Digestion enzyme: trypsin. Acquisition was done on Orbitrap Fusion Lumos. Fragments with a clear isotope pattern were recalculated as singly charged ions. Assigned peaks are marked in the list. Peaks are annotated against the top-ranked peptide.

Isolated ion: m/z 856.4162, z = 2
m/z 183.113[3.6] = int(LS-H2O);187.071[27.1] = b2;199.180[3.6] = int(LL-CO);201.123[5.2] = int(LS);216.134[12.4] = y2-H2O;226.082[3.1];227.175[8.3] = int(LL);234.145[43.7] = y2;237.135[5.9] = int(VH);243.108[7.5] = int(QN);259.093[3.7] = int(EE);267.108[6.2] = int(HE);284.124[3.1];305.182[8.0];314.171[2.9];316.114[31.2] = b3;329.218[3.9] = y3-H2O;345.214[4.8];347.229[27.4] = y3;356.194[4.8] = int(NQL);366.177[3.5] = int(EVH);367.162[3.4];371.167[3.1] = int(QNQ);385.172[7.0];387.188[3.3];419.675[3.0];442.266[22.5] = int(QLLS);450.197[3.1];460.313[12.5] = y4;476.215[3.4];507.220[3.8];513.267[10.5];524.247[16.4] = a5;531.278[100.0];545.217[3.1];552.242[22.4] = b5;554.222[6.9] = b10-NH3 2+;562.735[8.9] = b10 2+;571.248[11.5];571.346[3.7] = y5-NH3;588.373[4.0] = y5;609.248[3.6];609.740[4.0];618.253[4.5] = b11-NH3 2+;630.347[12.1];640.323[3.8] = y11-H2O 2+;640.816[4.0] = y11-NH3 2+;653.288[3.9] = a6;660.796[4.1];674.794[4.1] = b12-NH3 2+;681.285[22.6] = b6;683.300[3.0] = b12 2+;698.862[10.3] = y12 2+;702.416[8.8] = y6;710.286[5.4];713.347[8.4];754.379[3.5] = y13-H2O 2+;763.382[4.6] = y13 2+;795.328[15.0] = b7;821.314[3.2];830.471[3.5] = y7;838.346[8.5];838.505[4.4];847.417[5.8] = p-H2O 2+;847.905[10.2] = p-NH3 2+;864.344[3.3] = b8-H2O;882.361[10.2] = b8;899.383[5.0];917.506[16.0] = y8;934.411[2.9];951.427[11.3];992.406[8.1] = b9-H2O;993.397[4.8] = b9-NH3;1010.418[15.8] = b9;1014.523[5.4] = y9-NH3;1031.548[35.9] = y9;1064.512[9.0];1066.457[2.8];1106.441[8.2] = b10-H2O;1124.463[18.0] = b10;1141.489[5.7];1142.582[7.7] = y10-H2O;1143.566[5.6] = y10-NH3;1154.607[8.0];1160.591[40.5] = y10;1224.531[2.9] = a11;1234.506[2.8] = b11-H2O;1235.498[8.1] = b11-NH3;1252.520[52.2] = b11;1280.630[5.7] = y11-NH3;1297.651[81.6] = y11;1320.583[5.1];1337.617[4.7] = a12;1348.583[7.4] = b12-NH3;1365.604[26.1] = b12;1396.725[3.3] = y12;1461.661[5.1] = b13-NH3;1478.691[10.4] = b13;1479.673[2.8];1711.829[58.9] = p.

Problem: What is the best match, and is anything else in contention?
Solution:
- GEEVHENSQNQLLSK, 0.99